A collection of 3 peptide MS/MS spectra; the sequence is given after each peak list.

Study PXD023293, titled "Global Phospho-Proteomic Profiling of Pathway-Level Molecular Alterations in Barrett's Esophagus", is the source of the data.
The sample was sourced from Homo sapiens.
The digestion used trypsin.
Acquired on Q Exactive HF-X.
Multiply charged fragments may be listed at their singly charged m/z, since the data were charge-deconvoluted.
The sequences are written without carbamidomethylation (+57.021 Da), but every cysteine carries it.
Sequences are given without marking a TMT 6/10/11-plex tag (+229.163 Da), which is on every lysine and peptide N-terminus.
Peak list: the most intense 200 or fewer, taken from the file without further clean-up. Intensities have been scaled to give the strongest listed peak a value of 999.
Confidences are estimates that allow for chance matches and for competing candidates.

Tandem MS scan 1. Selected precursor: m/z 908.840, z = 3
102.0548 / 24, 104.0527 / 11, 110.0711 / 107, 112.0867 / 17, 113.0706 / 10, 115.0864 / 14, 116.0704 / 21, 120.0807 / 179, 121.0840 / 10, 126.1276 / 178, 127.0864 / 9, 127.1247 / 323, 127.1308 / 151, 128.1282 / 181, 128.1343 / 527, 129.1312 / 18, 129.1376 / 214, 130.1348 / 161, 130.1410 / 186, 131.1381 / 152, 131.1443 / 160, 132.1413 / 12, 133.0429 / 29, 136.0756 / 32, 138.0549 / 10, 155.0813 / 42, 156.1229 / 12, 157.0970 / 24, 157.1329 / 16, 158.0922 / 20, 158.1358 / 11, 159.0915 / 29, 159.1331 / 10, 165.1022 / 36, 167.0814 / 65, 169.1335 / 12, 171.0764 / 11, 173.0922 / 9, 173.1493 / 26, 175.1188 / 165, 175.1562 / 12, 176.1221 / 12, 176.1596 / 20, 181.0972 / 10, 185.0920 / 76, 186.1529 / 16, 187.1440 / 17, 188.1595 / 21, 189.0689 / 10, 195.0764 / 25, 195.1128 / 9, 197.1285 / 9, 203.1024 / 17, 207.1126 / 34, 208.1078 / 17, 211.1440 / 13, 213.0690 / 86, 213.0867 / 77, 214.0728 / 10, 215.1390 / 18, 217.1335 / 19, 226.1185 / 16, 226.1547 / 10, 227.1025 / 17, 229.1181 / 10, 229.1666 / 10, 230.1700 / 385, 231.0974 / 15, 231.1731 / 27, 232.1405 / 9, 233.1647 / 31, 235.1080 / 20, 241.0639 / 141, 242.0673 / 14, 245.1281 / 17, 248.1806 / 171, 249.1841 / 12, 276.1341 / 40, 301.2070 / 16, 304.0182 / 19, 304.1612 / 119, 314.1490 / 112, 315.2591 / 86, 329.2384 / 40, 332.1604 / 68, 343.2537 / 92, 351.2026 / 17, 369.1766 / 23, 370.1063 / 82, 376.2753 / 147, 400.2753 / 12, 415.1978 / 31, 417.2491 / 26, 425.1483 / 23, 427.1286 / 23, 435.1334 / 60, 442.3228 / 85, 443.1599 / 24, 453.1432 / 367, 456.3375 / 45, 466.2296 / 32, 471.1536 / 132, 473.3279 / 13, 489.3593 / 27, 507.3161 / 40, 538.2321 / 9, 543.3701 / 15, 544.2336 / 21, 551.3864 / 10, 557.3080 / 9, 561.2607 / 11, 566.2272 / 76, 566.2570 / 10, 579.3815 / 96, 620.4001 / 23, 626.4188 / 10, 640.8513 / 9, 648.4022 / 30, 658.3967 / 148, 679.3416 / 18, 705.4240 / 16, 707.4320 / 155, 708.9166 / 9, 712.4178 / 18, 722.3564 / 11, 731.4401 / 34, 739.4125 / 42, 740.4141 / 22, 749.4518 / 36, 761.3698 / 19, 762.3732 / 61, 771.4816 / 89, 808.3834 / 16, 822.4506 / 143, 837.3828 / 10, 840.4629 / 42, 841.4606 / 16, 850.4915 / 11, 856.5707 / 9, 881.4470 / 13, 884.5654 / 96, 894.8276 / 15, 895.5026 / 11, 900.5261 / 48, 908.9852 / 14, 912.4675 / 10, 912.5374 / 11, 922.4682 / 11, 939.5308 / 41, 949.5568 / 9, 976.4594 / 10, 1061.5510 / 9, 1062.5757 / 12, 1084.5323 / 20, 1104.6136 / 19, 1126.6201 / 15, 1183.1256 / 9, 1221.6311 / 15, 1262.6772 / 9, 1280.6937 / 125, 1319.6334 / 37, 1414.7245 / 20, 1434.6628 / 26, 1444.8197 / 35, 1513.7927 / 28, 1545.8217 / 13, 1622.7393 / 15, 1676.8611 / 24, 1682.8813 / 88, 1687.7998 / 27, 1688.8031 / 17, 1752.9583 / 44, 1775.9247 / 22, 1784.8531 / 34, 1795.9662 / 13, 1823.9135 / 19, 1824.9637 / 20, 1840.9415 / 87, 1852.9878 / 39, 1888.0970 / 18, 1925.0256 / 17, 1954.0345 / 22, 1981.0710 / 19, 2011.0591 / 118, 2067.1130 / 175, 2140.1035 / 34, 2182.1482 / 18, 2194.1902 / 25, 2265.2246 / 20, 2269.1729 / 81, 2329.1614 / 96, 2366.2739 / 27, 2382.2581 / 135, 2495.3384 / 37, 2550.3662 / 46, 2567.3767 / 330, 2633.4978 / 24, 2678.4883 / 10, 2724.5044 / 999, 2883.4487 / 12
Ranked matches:
- ILSDLLPFCRPGPEGQLAATALR | 0.99
Ion assignments: {"2724.50": "precursor", "128.13": "tag reporter", "230.17": "cleaved tag", "127.12": "tag reporter", "129.14": "tag reporter", "130.14": "tag reporter", "128.13": "tag reporter", "120.08": "immonium F", "126.13": "tag reporter", "2067.11": "y19", "175.12": "y1", "130.13": "tag reporter", "131.14": "tag reporter", "131.14": "tag reporter", "127.13": "tag reporter", "658.40": "b4", "2382.26": "y22", "1280.69": "y13", "884.57": "b6", "343.25": "b1", "771.48": "b5", "1840.94": "y17", "315.26": "a1", "2269.17": "y21", "900.53": "y9", "456.34": "b2", "1444.82": "b10", "133.04": "immonium C(cam)", "2366.27": "b20", "231.17": "cleaved tag iso1", "2194.19": "b18", "102.05": "immonium E", "1954.03": "y18", "2265.22": "b19", "158.09": "y1-NH3", "1823.91": "y17-NH3", "2182.15": "y20", "129.13": "tag reporter", "112.09": "immonium R-NH3", "1126.62": "y11", "543.37": "b3", "176.12": "y1 iso1", "132.14": "tag reporter iso1", "561.26": "int. PFCR", "121.08": "immonium F iso1", "912.47": "y17-NH3^2", "566.26": "int. PGPEGQ", "1262.68": "y13-H2O", "640.85": "y13^2", "1183.13": "y22-NH3^2", "856.57": "a6"}

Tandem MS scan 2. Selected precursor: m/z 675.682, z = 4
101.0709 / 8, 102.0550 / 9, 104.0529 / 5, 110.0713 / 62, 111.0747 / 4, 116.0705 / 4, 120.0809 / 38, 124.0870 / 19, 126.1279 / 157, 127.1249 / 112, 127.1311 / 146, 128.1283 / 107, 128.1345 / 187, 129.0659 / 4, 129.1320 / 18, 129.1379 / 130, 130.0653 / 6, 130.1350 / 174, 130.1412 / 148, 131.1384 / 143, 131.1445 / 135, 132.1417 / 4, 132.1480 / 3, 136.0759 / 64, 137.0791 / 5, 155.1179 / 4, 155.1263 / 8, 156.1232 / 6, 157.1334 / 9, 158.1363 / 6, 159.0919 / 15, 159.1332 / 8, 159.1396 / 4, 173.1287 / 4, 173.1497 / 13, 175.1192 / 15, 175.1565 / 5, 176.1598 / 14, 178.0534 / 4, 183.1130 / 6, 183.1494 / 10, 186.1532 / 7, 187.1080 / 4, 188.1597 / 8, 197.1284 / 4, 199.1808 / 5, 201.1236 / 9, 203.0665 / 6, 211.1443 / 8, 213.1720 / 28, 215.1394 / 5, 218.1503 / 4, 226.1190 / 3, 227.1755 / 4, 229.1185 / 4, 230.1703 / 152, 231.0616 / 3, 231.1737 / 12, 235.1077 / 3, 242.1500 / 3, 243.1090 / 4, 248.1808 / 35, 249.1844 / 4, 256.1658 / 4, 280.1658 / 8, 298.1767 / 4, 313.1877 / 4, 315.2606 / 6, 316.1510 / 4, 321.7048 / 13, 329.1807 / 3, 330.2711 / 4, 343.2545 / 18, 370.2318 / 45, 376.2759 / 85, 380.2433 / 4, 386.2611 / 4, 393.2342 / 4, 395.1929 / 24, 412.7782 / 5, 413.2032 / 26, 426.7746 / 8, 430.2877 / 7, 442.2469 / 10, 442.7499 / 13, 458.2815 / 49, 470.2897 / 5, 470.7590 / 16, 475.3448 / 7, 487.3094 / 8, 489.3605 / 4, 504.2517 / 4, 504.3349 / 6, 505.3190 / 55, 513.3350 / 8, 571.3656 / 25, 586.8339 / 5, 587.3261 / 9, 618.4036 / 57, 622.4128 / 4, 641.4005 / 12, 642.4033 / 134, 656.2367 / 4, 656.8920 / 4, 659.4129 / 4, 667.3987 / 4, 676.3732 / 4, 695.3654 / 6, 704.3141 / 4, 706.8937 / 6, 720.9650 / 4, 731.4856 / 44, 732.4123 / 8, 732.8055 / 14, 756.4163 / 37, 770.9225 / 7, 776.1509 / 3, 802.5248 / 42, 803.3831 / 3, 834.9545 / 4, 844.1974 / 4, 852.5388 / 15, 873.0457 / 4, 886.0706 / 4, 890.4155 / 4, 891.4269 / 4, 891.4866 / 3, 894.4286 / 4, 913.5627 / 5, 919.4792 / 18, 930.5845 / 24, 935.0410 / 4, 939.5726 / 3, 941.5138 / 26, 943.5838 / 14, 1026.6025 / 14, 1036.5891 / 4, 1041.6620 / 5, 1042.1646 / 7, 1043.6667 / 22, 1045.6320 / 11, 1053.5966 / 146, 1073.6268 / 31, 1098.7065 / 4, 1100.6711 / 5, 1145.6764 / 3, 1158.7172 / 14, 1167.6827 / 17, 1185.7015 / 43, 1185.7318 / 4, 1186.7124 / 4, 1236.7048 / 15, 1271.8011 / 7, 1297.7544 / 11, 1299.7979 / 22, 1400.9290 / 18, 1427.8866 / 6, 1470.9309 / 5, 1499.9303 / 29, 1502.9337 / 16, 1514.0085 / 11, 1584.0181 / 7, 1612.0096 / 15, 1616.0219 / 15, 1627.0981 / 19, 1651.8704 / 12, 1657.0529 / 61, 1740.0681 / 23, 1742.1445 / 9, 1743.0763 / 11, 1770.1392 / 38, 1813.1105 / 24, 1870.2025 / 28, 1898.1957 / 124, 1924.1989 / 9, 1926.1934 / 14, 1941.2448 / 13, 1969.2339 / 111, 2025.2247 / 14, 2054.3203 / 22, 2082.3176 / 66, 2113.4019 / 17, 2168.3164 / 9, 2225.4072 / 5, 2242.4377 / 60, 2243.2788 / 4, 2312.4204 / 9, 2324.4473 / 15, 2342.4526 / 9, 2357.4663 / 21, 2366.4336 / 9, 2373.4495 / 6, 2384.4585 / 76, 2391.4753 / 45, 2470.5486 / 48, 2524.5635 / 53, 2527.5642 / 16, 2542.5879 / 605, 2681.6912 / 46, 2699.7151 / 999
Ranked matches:
- LDEKELLKLQALLEK | 0.99
Ion assignments: {"2699.72": "precursor", "128.13": "tag reporter", "130.14": "tag reporter", "126.13": "tag reporter", "230.17": "cleaved tag", "130.14": "tag reporter", "127.13": "tag reporter", "131.14": "tag reporter", "131.14": "tag reporter", "129.14": "tag reporter", "1898.20": "b10", "127.12": "tag reporter", "1969.23": "b11", "128.13": "tag reporter", "376.28": "y1", "2082.32": "b12", "1657.05": "b8", "2242.44": "y13", "618.40": "y3", "505.32": "y2", "458.28": "b2", "731.49": "y4", "802.52": "y5", "1770.14": "b9", "1073.63": "b5", "1870.20": "a10", "930.58": "y6", "1043.67": "y7", "2054.32": "a12", "1299.80": "b7", "2357.47": "y14", "1627.10": "y10", "343.25": "b1", "1400.93": "y8", "129.13": "tag reporter", "2113.40": "y12", "2324.45": "b14", "1941.24": "a11", "231.17": "cleaved tag iso1", "641.40": "b7-H2O^2", "1045.63": "a5", "1514.01": "y9", "587.33": "b3", "1742.14": "a9", "102.06": "immonium E", "101.07": "immonium Q", "487.31": "y2-H2O", "513.34": "y7-H2O^2", "1042.16": "b12^2 iso1", "430.29": "a2", "1271.80": "a7", "315.26": "a1", "1041.66": "b12^2", "2225.41": "y13-NH3", "913.56": "y6-NH3", "132.14": "tag reporter iso1", "313.19": "int. LQA", "132.15": "tag reporter iso1"}

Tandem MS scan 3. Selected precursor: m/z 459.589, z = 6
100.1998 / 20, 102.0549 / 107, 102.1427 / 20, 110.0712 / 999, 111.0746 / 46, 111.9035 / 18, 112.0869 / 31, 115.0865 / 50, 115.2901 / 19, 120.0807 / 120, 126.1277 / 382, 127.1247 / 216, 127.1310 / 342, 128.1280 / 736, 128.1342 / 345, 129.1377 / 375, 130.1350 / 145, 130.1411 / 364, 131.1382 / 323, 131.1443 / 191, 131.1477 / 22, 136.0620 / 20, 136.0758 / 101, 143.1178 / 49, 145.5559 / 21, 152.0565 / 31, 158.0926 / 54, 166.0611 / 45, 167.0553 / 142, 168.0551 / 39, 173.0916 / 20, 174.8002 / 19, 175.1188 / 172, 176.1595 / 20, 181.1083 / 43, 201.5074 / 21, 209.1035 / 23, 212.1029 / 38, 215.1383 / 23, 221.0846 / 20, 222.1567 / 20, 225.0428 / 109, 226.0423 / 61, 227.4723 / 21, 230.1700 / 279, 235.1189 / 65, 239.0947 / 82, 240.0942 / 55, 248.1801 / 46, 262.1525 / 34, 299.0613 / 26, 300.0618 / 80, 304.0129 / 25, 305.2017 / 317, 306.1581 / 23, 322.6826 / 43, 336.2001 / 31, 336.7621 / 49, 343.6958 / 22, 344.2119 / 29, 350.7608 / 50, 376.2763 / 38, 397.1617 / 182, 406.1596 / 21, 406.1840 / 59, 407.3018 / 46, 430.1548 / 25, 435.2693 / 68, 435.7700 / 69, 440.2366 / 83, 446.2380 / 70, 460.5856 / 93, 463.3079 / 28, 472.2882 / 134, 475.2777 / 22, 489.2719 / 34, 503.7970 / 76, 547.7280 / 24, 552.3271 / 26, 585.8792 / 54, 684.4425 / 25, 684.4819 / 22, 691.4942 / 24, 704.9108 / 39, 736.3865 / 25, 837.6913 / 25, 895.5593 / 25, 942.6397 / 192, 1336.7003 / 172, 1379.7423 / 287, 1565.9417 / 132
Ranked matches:
- REEPPRMPGGALEPHAGLRPLSR | 0.90
Ion assignments: {"110.07": "immonium H", "128.13": "tag reporter", "126.13": "tag reporter", "129.14": "tag reporter", "130.14": "tag reporter", "128.13": "tag reporter", "127.13": "tag reporter", "131.14": "tag reporter", "230.17": "cleaved tag", "127.12": "tag reporter", "131.14": "tag reporter", "175.12": "y1", "1336.70": "b10", "130.14": "tag reporter", "472.29": "y4", "102.05": "immonium E", "503.80": "y9^2", "446.24": "b10^3", "435.77": "y8^2 iso1", "435.27": "y8^2", "158.09": "y1-NH3", "111.07": "immonium H iso1", "322.68": "b3^2", "212.10": "int. PGG", "262.15": "y2", "489.27": "b6-NH3^2", "112.09": "immonium R-NH3", "336.20": "y9^3", "552.33": "y10^2", "306.16": "int. PHA", "131.15": "tag reporter"}